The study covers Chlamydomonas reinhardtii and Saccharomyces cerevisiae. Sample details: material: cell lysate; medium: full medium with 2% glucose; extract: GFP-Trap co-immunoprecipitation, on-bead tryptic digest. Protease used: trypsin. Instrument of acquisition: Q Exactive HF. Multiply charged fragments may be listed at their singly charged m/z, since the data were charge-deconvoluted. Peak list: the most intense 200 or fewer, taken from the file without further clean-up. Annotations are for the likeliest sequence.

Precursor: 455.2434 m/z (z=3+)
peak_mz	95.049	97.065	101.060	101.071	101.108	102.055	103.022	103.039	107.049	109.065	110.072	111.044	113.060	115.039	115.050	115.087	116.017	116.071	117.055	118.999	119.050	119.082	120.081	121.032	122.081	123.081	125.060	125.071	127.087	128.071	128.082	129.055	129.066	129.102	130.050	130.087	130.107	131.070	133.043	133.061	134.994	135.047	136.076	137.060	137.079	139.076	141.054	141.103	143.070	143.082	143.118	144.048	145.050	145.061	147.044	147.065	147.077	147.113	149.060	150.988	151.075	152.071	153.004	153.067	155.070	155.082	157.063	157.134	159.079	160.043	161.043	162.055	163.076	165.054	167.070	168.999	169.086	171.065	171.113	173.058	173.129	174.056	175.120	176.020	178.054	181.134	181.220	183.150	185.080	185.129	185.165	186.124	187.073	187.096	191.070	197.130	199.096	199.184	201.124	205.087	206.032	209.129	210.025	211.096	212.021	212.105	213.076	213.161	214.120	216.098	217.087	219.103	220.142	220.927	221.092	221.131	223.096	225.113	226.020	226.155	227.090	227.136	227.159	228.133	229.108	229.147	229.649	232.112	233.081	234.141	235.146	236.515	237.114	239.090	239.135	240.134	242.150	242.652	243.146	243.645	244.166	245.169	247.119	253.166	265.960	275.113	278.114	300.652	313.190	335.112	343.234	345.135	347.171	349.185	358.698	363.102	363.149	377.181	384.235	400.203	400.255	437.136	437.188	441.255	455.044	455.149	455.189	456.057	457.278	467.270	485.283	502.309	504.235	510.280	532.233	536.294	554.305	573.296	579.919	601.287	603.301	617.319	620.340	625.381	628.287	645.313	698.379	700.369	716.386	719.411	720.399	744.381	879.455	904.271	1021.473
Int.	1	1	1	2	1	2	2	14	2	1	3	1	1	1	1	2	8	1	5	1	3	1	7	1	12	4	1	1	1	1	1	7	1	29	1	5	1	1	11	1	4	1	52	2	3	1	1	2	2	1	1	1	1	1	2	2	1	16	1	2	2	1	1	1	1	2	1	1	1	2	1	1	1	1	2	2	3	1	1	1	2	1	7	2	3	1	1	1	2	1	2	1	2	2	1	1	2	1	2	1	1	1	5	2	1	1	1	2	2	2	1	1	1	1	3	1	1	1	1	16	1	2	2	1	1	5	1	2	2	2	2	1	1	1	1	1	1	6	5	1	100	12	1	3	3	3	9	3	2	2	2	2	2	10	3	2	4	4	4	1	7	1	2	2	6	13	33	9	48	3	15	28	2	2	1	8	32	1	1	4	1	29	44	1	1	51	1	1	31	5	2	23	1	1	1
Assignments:
  101.108 immonium K
  115.050 int(GG)
  127.087 b2-NH3 2+
  129.102 y1-H2O
  130.087 y1-NH3
  130.107 y1-H2O isotope
  133.043 immonium C(cam)
  136.076 immonium Y
  137.079 immonium Y isotope
  147.113 y1
  197.130 int(VP)
  214.120 int(GGV)
  216.098 int(NT)
  221.092 int(YG)
  226.155 y2-H2O
  227.136 y2-NH3
  227.159 y2-H2O isotope
  234.141 b4-H2O 2+
  243.146 b4 2+
  243.645 b4 2+ isotope
  244.166 y2
  245.169 y2 isotope
  253.166 b2-NH3
  278.114 int(YGG)
  343.234 y3
  377.181 int(VYGG)
  384.235 b3
  400.255 y4
  457.278 y5
  467.270 b4-H2O
  485.283 b4
  532.233 int(RNTC[+57.0215])
  617.319 a5
  620.340 y6
  628.287 b5-NH3
  645.313 b5
  716.386 a6
  719.411 y7
  744.381 b6
Top candidate: IRNTC[+57.0215]VYGGVPK
Estimated probability: 99%
PTMs: carbamidomethylation on C5
Monoisotopic mass: 1362.7078 Da
Bonds covered: 9 of 11
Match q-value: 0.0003
Protein: ATP-dependent RNA helicase DBP2 (DBP2, P24783)
Protein positions: 215-226